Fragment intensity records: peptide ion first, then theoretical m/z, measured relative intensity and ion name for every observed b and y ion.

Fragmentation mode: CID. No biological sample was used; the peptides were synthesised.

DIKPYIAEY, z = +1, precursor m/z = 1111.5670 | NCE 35
311.124,0.1 <y2>
357.213,1.0 <b3>
382.161,0.3 <y3>
454.266,1.2 <b4>
495.245,3.0 <y4>
617.329,8.7 <b5>
658.308,1.3 <y5>
730.413,35.1 <b6>
755.361,100.0 <y6>
801.451,21.5 <b7>
883.456,31.0 <y7>
930.493,58.2 <b8>
996.540,64.9 <y8>

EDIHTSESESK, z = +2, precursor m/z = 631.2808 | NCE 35
234.145,27.0 <y2>
245.077,4.5 <b2>
290.135,0.7 <y5++>
342.153,0.5 <b6++>
358.161,2.0 <b3>
363.187,1.4 <y3>
384.175,0.7 <y7++>
406.675,0.9 <b7++>
450.191,23.4 <b8++>
450.219,23.4 <y4>
452.704,43.6 <y8++>
495.220,21.6 <b4>
509.246,100.0 <y9++>
514.712,3.4 <b9++>
566.759,25.8 <y10++>
579.262,10.1 <y5>
596.267,29.5 <b5>
666.294,37.2 <y6>
683.299,2.1 <b6>
767.342,75.6 <y7>
812.342,9.7 <b7>
899.374,2.1 <b8>
904.401,34.0 <y8>
1017.485,4.1 <y9>
1028.417,24.9 <b9>
1115.449,7.4 <b10>
1132.512,3.2 <y10>

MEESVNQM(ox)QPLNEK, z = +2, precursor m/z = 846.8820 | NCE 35
261.090,4.0 <b2>
276.155,5.4 <y2>
390.133,24.2 <b3>
390.198,24.2 <y3>
438.218,0.4 <y7++>
477.165,3.0 <b4>
502.247,1.0 <y8++>
503.282,3.5 <y4>
559.269,2.1 <y9++>
576.233,7.7 <b5>
600.335,100.0 <y5>
608.803,0.7 <y10++>
652.319,4.3 <y11++>
690.276,5.3 <b6>
716.840,14.2 <y12++>
728.394,14.7 <y6>
781.362,1.8 <y13++>
818.335,9.4 <b7>
875.429,19.8 <y7>
965.370,8.2 <b8>
1003.488,13.8 <y8>
1093.429,43.1 <b9>
1117.531,61.9 <y9>
1190.482,0.9 <b10>
1216.599,6.2 <y10>
1303.566,33.3 <b11>
1303.631,33.3 <y11>
1417.609,11.8 <b12>
1432.674,3.5 <y12>
1546.651,9.3 <b13>
1561.716,0.2 <y13>

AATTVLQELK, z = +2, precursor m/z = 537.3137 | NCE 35
244.129,9.6 <b3>
260.197,9.4 <y2>
345.177,4.5 <b4>
365.229,1.0 <y6++>
389.239,15.1 <y3>
415.753,2.2 <y7++>
444.245,43.1 <b5>
466.277,64.3 <y8++>
517.298,30.2 <y4>
557.329,14.5 <b6>
630.382,100.0 <y5>
685.388,10.9 <b7>
729.451,25.8 <y6>
814.430,11.9 <b8>
830.498,24.8 <y7>
927.515,25.4 <b9>
931.546,19.6 <y8>
1002.583,0.1 <y9>

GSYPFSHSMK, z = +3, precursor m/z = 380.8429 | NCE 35
145.061,7.9 <b2>
147.113,2.8 <y1>
183.096,0.4 <y3++>
278.153,0.4 <y2>
295.142,0.8 <y5++>
308.124,3.4 <b3>
365.185,2.3 <y3>
368.676,9.8 <y6++>
405.177,0.4 <b4>
417.202,80.2 <y7++>
498.734,100.0 <y8++>
502.244,0.9 <y4>
552.245,0.3 <b5>
589.276,1.2 <y5>
736.345,0.2 <y6>
776.336,0.1 <b7>
833.397,0.1 <y7>

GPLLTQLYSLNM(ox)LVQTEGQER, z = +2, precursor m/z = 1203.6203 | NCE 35
381.250,1.4 <b4>
432.220,2.3 <y3>
482.297,2.4 <b5>
489.242,26.3 <y4>
603.793,0.3 <y10++>
610.356,5.5 <b6>
618.284,13.4 <y5>
717.356,0.4 <y12++>
719.332,53.6 <y6>
723.440,10.5 <b7>
760.872,0.3 <y13++>
842.404,3.2 <y14++>
847.390,100.0 <y7>
886.503,24.4 <b8>
898.946,2.1 <y15++>
946.459,45.1 <y8>
962.975,0.9 <y16++>
973.535,10.0 <b9>
1013.499,3.4 <y17++>
1059.543,31.0 <y9>
1070.041,10.4 <y18++>
1086.619,17.6 <b10>
1126.583,1.6 <y19++>
1175.110,1.7 <y20++>
1206.578,0.9 <y10>
1320.621,64.4 <y11>
1347.698,8.5 <b12>
1433.705,26.2 <y12>
1460.782,14.5 <b13>
1520.737,84.7 <y13>
1559.850,41.6 <b14>
1683.801,49.2 <y14>
1687.909,22.1 <b15>
1788.956,7.0 <b16>
1796.885,15.2 <y15>
1917.999,10.9 <b17>
1924.943,6.9 <y16>
1975.021,1.5 <b18>

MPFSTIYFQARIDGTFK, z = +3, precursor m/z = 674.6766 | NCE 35
229.101,3.1 <b2>
284.142,1.1 <y5++>
294.181,1.1 <y2>
376.169,13.8 <b3>
395.229,2.1 <y3>
452.250,10.1 <y4>
454.253,2.7 <y8++>
463.201,5.5 <b4>
518.283,6.7 <y9++>
564.249,6.7 <b5>
567.277,5.5 <y5>
591.817,9.7 <y10++>
677.333,0.3 <b6>
680.361,2.5 <y6>
728.376,2.8 <b12++>
729.891,30.7 <y12++>
780.414,33.5 <y13++>
785.890,9.5 <b13++>
814.401,3.0 <b14++>
823.930,61.3 <y14++>
836.462,2.4 <y7>
840.396,9.1 <b7>
864.924,1.9 <b15++>
897.465,80.5 <y15++>
907.500,3.5 <y8>
938.459,9.8 <b16++>
945.991,100.0 <y16++>
987.464,1.7 <b8>
1035.558,1.3 <y9>
1115.523,2.7 <b9>
1182.627,1.4 <y10>
1342.661,0.7 <b11>
1345.690,0.6 <y11>

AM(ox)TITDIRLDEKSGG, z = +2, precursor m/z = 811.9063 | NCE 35
320.127,7.9 <b3>
348.188,9.3 <y4>
353.174,1.2 <y7++>
431.225,2.6 <y8++>
433.212,3.6 <b4>
477.230,33.3 <y5>
487.767,3.5 <y9++>
516.281,3.8 <b9++>
534.259,2.7 <b5>
545.280,0.6 <y10++>
592.257,7.3 <y6>
638.316,48.8 <b11++>
649.286,14.4 <b6>
652.346,11.8 <y12++>
702.870,36.2 <y13++>
705.341,15.5 <y7>
745.880,80.9 <b13++>
762.370,10.4 <b7>
774.390,15.8 <b14++>
776.388,9.7 <y14++>
861.442,22.9 <y8>
918.471,13.2 <b8>
974.527,100.0 <y9>
1031.555,9.0 <b9>
1089.553,21.4 <y10>
1146.582,73.1 <b10>
1190.601,46.8 <y11>
1275.625,29.1 <b11>
1303.685,10.0 <y12>
1403.720,4.1 <b12>
1404.733,18.1 <y13>

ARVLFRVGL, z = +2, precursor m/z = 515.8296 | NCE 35
189.123,11.0 <y2>
228.146,25.0 <b2>
288.192,6.2 <y3>
294.187,1.8 <b5++>
296.184,1.0 <y5++>
327.214,7.3 <b3>
352.726,1.0 <y6++>
372.237,72.7 <b6++>
402.261,3.5 <y7++>
421.772,7.6 <b7++>
440.298,24.0 <b4>
444.293,17.3 <y4>
450.282,25.3 <b8++>
480.311,12.6 <y8++>
587.366,24.6 <b5>
591.361,56.3 <y5>
704.445,63.9 <y6>
743.468,1.3 <b6>
803.514,100.0 <y7>
842.536,0.1 <b7>
899.557,4.4 <b8>
959.615,0.1 <y8>